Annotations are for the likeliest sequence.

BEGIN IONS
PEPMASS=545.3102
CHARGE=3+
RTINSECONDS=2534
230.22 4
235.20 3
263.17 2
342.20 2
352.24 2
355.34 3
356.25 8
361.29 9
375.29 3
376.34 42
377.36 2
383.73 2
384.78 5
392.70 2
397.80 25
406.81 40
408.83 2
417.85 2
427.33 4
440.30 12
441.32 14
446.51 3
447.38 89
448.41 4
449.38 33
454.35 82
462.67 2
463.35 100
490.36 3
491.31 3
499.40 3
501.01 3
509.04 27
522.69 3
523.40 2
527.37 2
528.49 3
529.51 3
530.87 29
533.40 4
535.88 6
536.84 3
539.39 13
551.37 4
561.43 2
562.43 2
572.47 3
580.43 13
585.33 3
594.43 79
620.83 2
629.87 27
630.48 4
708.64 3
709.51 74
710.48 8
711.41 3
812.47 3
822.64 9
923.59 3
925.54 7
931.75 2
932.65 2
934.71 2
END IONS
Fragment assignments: 376.34: y1 +K[TMT6plex]; 447.38: y2 +A; 709.51: y4 +YV; 355.34: y4^2; 822.64: y5 +I; 923.59: y6 +T; 551.37: b3 +[TMT6plex]-PSH; 356.25: b4^2 +C[Carbamidomethyl]; 812.47: b5 +T; 406.81: b5^2; 925.54: b6 +I; 463.35: b6^2; 594.43: b8^2 +YV; 629.87: b9^2 +A; 397.80: b5-H2O^2; 454.35: b6-H2O^2; 539.39: p-H2O^3; 377.36: y1 iso1; 448.41: y2 iso1; 710.48: y4 iso1
Potential peptides:
- [TMT6plex]-PSHC[Carbamidomethyl]TIYVAK[TMT6plex], 0.99
Modifications: a TMT 6/10/11-plex tag on the N-terminus, carbamidomethylation on C4 and a TMT 6/10/11-plex tag on K10
Molecular formula: C68[13C]8H122N16[15N]2O19S
Calculated mass: 1632.9063 Da
Share of listed intensity explained: 72%
Cleavages seen: 6 of 9
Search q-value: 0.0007
Source protein: Leucine--tRNA ligase, cytoplasmic (LARS1, Q9P2J5)
Location: 933-942

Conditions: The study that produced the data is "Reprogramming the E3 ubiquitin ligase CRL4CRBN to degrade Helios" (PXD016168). The analysed material came from Homo sapiens. Sample conditions: run type: fraction series; strain: Jurkat; material: cells; health: T-cell acute lymphoblastic leukemia cell line; time: 4 hours; tmt channels: vehicle (DMSO) x3, ALV1 1 µM, ALV2 1 µM; fraction: 16. Digestion: trypsin. Acquisition: CID on Orbitrap Fusion Lumos. Fragment m/z values are accurate only to about 0.5.